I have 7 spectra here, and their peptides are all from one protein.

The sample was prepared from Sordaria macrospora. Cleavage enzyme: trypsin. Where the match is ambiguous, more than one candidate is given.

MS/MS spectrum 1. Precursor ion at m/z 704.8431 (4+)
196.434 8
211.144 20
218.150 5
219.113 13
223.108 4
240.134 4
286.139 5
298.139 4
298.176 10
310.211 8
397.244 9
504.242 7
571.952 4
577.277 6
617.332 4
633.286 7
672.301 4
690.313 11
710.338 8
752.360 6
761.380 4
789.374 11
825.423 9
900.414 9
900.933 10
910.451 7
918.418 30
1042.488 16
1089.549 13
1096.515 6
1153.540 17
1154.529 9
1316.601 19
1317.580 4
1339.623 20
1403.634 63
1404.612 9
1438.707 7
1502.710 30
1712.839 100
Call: FAEGVEGVEVSPLVSYGGESLHM(ox)HAAK (almost certain, 99%)
Peak labels:
218.150 → y2
710.338 → y6
910.451 → y8
1096.515 → y10
1153.540 → y11
577.277 → y11²⁺
1316.601 → y12
1403.634 → y13
1502.710 → y14
1712.839 → y16
219.113 → b2
504.242 → b5
633.286 → b6
690.313 → b7
789.374 → b8
918.418 → b9
1438.707 → y14-CH4SO
672.301 → b7-H2O
900.414 → b9-H2O
761.380 → a8
211.144 → internal-PL
286.139 → internal-EGV
298.176 → internal-SPL
310.211 → internal-PLV
397.244 → internal-VSPL
617.332 → internal-PLVSYG

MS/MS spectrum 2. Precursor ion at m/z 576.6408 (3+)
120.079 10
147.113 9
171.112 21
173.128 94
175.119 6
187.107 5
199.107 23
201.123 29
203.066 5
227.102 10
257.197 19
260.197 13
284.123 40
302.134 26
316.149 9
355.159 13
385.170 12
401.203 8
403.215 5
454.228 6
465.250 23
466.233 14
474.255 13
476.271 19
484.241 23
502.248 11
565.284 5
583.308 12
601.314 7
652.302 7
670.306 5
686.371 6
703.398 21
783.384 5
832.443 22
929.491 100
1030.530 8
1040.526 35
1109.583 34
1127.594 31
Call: TVDSVVPTPEQVSELK (almost certain, 99%)
Peak labels:
147.113 → y1
260.197 → y2
476.271 → y4
703.398 → y6
832.443 → y7
929.491 → y8
465.250 → y8²⁺
1030.530 → y9
1127.594 → y10
201.123 → b2
316.149 → b3
502.248 → b5
601.314 → b6
686.371 → y6-NH3
1109.583 → y10-H2O
385.170 → b4-H2O
484.241 → b5-H2O
583.308 → b6-H2O
173.128 → a2
474.255 → a5
171.112 → internal-PT-CO
187.107 → internal-SV
199.107 → internal-PT
203.066 → internal-DS
227.102 → internal-PE
284.123 → internal-VDS-H2O
302.134 → internal-VDS
355.159 → internal-PEQ
401.203 → internal-VDSV
454.228 → internal-PEQV
670.306 → internal-PEQVSE

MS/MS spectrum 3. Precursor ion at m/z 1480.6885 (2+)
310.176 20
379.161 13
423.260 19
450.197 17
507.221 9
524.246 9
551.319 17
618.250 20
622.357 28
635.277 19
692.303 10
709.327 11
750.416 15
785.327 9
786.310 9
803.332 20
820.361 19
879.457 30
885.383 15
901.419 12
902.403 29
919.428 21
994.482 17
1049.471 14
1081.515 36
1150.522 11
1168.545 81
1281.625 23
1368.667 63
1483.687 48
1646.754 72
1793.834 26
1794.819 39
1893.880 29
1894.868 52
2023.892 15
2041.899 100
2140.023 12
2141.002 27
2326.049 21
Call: YTNAGQGQVFTFYDSLSSDEQAQLYK (almost certain, 99%)
Peak labels:
310.176 → y2
423.260 → y3
551.319 → y4
622.357 → y5
750.416 → y6
879.457 → y7
994.482 → y8
1081.515 → y9
1168.545 → y10
1281.625 → y11
1368.667 → y12
1483.687 → y13
1646.754 → y14
1793.834 → y15
1894.868 → y16
2141.002 → y18
379.161 → b3
450.197 → b4
507.221 → b5
635.277 → b6
692.303 → b7
820.361 → b8
919.428 → b9
618.250 → b6-NH3
803.332 → b8-NH3
901.419 → b9-H2O
902.403 → b9-NH3
1049.471 → b10-NH3
1150.522 → b11-NH3

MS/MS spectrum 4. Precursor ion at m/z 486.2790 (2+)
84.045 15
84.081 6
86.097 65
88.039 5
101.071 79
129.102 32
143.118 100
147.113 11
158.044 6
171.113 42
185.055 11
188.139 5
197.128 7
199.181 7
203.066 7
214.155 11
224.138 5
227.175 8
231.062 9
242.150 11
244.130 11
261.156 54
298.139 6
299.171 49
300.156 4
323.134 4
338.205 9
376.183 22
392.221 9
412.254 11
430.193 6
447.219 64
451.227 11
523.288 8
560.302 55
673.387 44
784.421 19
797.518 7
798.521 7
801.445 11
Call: GLQLIADNK (almost certain, 99%)
Peak labels:
147.113 → y1
261.156 → y2
376.183 → y3
447.219 → y4
560.302 → y5
673.387 → y6
801.445 → y7
171.113 → b2
299.171 → b3
412.254 → b4
129.102 → y1-H2O
244.130 → y2-NH3
430.193 → y4-NH3
784.421 → y7-NH3
392.221 → y7-H2O²⁺
143.118 → a2
199.181 → internal-LI-CO
214.155 → internal-LQ-CO
227.175 → internal-LI
242.150 → internal-LQ
300.156 → internal-IAD
84.045 → immonium Q-NH3
84.081 → immonium K-NH3
86.097 → immonium L/I
88.039 → immonium D
101.071 → immonium Q

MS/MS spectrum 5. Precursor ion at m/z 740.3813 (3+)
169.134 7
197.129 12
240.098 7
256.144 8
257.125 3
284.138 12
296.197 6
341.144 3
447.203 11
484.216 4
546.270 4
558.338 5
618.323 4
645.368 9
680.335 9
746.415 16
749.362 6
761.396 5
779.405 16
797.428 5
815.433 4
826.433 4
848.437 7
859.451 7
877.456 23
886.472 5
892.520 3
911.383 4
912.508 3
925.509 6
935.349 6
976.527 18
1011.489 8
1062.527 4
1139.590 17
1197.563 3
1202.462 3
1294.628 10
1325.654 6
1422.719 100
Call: QQTGSPVVPWYVMTSGPTRK (almost certain, 99%)
Peak labels:
558.338 → y5
645.368 → y6
746.415 → y7
877.456 → y8
976.527 → y9
1139.590 → y10
1325.654 → y11
1422.719 → y12
761.396 → y13²⁺
859.451 → y15²⁺
257.125 → b2
797.428 → b8
240.098 → b2-NH3
341.144 → b3-NH3
484.216 → b5-H2O
680.335 → b7-H2O
779.405 → b8-H2O
1062.527 → b10-H2O
169.134 → internal-PV-CO
197.129 → internal-PV
256.144 → internal-PW-CO
284.138 → internal-PW
296.197 → internal-PVV
447.203 → internal-PWY
546.270 → internal-VPWY

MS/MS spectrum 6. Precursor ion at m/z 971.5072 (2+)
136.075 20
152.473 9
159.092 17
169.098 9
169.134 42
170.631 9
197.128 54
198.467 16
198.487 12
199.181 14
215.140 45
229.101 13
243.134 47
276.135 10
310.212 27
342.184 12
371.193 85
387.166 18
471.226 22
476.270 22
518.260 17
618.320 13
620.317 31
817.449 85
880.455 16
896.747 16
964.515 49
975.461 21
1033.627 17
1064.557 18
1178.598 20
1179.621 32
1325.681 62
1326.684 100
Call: LEQFVFDVFPMIELSK (almost certain, 99%)
Peak labels:
476.270 → y4
817.449 → y7
964.515 → y8
1178.598 → y10
1325.681 → y11
243.134 → b2
371.193 → b3
518.260 → b4
215.140 → a2
229.101 → internal-PM
276.135 → internal-QF
342.184 → internal-PMI
471.226 → internal-PMIE
1326.684 → y11 isotope

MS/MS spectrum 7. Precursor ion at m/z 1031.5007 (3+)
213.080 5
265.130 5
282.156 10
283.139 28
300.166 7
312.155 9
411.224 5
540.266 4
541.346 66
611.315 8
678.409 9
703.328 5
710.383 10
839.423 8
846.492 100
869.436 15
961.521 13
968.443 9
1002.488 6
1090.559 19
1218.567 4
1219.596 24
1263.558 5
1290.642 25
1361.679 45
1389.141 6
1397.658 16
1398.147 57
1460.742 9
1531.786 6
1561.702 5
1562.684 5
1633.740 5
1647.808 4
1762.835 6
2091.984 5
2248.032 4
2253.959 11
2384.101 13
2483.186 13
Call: NGKPDVVEYSEIDDAVAAEEDPAHPGVLR (almost certain, 99%)
Peak labels:
541.346 → y5
678.409 → y6
846.492 → y8
961.521 → y9
1090.559 → y10
1219.596 → y11
1290.642 → y12
1361.679 → y13
1460.742 → y14
1531.786 → y15
300.166 → b3
611.315 → b6
710.383 → b7
839.423 → b8
1002.488 → b9
1218.567 → b11
1561.702 → b14
282.156 → b3-H2O
283.139 → b3-NH3
312.155 → internal-PDV
411.224 → internal-PDVV
540.266 → internal-PDVVE
703.328 → internal-PDVVEY

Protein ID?
UDP-N-acetylglucosamine diphosphorylase (SMACR_12608, A0A8S9A7S6).

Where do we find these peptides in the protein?
TVDSVVPTPEQVSELK (2-17), YTNAGQGQVFTFYDSLSSDEQAQLYK (20-45), GLQLIADNK (101-109), QQTGSPVVPWYVMTSGPTRK (162-181), NGKPDVVEYSEIDDAVAAEEDPAHPGVLR (305-333), LEQFVFDVFPMIELSK (389-404), FAEGVEGVEVSPLVSYGGESLHMHAAK (452-478).

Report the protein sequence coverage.
Covered: 143 of 487 residues = 29%.